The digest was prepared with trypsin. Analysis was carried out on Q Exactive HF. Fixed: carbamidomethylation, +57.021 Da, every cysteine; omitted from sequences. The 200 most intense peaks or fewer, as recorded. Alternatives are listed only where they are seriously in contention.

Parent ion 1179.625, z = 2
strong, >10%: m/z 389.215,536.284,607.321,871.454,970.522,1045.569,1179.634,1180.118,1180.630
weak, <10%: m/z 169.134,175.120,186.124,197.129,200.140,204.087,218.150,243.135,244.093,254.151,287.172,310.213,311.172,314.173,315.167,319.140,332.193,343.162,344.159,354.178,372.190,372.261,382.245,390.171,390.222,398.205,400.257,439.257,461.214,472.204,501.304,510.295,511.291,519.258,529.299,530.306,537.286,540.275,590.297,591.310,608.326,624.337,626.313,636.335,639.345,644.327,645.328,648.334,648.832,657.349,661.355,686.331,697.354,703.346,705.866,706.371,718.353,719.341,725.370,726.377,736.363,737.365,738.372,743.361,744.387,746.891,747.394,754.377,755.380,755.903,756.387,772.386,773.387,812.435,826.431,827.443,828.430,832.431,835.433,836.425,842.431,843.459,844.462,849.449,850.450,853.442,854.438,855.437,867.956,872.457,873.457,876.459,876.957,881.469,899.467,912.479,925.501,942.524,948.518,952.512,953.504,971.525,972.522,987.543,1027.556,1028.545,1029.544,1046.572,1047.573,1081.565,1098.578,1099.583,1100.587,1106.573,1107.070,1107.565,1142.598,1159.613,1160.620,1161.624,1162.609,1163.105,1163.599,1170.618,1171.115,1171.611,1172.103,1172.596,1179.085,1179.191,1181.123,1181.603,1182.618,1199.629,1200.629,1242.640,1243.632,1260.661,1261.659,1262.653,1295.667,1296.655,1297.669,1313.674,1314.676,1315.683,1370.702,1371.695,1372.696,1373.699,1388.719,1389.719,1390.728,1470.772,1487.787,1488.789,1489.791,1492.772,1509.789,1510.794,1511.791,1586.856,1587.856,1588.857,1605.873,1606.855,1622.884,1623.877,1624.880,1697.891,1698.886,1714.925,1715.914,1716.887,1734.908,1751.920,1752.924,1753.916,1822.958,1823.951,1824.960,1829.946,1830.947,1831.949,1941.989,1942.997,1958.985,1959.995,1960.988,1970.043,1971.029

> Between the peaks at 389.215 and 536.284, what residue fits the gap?
The gap equals 147.069 and corresponds to phenylalanine (F), which has a residue mass of 147.068.

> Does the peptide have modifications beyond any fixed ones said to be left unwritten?
Negative.

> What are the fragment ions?
int. PV-CO	169.134
b2+	186.124
int. PV	197.129
y2-H2O+	200.140
y2+	218.150
int. LE	243.135
int. DQ	244.093
b3+	287.172
int. PVL	310.213
int. NPV	311.172
int. LEA	314.173
y3-NH3+	315.167
int. FGN	319.140
y3+	332.193
int. DQV	343.162
int. QTN	344.159
y4-NH3+	372.190
a4+	372.261
b4-H2O+	382.245
y4+	389.215
y4+ iso1	390.222
b4+	400.257
int. PVLE	439.257
int. EDQV	472.204
a5+	501.304
int. PVLEA	510.295
b5-H2O+	511.291
y5-NH3+	519.258
b5+	529.299
b5+ iso1	530.306
y5+	536.284
y5+ iso1	537.286
y6-NH3+	590.297
b11-H2O++	591.310
y6+	607.321
y6+ iso1	608.326
b6-H2O+	626.313
b6+	644.327
b6+ iso1	645.328
b12-H2O++	648.334
b12-H2O++ iso1	648.832
b13-NH3++	697.354
b13++	705.866
b13++ iso1	706.371
y7-H2O+	718.353
y7-NH3+	719.341
y7+	736.363
y7+ iso1	737.365
y7+ iso2	738.372
a7+	744.387
b14-NH3++	746.891
b14-NH3++ iso1	747.394
b7-H2O+	754.377
b7+	772.386
b7+ iso1	773.387
a8+	843.459
a8+ iso1	844.462
y8+	849.449
y8+ iso1	850.450
b8-H2O+	853.442
b8-H2O+ iso1	854.438
b8-H2O+ iso2	855.437
b16-NH3++	867.956
b8+	871.454
b8+ iso1	872.457
b8+ iso2	873.457
b16++	876.459
b16++ iso1	876.957
a9+	942.524
y9+	948.518
b9-H2O+	952.512
b9+	970.522
b9+ iso1	971.525
b9+ iso2	972.522
y10-H2O+	1027.556
y10-NH3+	1028.545
y10-NH3+ iso1	1029.544
y10+	1045.569
y10+ iso1	1046.572
y10+ iso2	1047.573
b10-NH3+	1081.565
b10+	1098.578
b10+ iso1	1099.583
b10+ iso2	1100.587
b21++	1106.573
b21++ iso1	1107.070
b21++ iso2	1107.565
y11+	1159.613
y11+ iso1	1160.620
y11+ iso2	1161.624
parent-H2O++	1170.618
parent-NH3++	1171.115
parent-NH3++ iso1	1171.611
parent-NH3++ iso2	1172.103
parent-NH3++ iso3	1172.596
b11+	1199.629
b11+ iso1	1200.629
y12-H2O+	1242.640
y12-NH3+	1243.632
y12+	1260.661
y12+ iso1	1261.659
y12+ iso2	1262.653
b12-H2O+	1295.667
b12-NH3+	1296.655
b12-NH3+ iso1	1297.669
b12+	1313.674
b12+ iso1	1314.676
b12+ iso2	1315.683
y13-H2O+	1370.702
y13-NH3+	1371.695
y13-NH3+ iso1	1372.696
y13-NH3+ iso2	1373.699
y13+	1388.719
y13+ iso1	1389.719
y13+ iso2	1390.728
y14-NH3+	1470.772
y14+	1487.787
y14+ iso1	1488.789
y14+ iso2	1489.791
b14-NH3+	1492.772
b14+	1509.789
b14+ iso1	1510.794
b14+ iso2	1511.791
y15+	1586.856
y15+ iso1	1587.856
y15+ iso2	1588.857
b15+	1622.884
b15+ iso1	1623.877
b15+ iso2	1624.880
y16-NH3+	1697.891
y16-NH3+ iso1	1698.886
y16+	1714.925
y16+ iso1	1715.914
b16-NH3+	1734.908
b16+	1751.920
b16+ iso1	1752.924
b16+ iso2	1753.916
b17+	1822.958
b17+ iso1	1823.951
b17+ iso2	1824.960
y17+	1829.946
y17+ iso1	1830.947
y17+ iso2	1831.949
y18+	1958.985
y18+ iso1	1959.995
y18+ iso2	1960.988
b18+	1970.043

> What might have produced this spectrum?
KGTLEDQVVQTNPVLEAFGNAK (high)

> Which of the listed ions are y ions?
y2, y3, y4, y5, y6, y7, y8, y9, y10, y11, y12, y13, y14, y15, y16, y17 and y18.